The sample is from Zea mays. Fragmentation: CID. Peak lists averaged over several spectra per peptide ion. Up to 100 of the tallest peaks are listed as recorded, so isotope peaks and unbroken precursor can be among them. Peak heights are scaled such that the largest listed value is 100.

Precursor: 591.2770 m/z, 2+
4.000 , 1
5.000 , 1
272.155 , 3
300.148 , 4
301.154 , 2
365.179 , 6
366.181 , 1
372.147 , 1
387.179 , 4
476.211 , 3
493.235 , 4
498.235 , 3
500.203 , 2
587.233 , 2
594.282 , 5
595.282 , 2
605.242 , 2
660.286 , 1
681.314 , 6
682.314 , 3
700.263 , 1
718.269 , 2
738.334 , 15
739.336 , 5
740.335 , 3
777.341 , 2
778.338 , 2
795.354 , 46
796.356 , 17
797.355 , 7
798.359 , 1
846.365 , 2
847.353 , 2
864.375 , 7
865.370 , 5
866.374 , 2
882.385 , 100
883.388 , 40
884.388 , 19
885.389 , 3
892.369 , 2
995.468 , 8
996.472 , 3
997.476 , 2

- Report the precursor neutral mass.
  From (m/z − 1.00728) × 2 we get 1180.539 Da.

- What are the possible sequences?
  1. DAISGGSTQSMK: 0.99

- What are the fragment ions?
  272.155 a3; 300.148 b3; 301.154 b3 isotope; 365.179 y3; 366.181 y3 isotope; 387.179 b4; 476.211 y4-NH3; 493.235 y4; 498.235 y10^2+; 594.282 y5; 595.282 y5 isotope; 681.314 y6; 682.314 y6 isotope; 738.334 y7; 739.336 y7 isotope; 740.335 y7 2nd isotope; 777.341 y8-H2O; 778.338 y8-H2O isotope; 795.354 y8; 796.356 y8 isotope; 797.355 y8 2nd isotope; 798.359 y8 3rd isotope; 864.375 y9-H2O; 865.370 y9-H2O isotope; 866.374 y9-H2O 2nd isotope; 882.385 y9; 883.388 y9 isotope; 884.388 y9 2nd isotope; 885.389 y9 3rd isotope; 995.468 y10; 996.472 y10 isotope; 997.476 y10 2nd isotope

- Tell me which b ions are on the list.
  b3 and b4.

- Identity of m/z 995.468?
  That's y10 at m/z 995.468, in other words the last 10 residues (ISGGSTQSMK), charge 1+.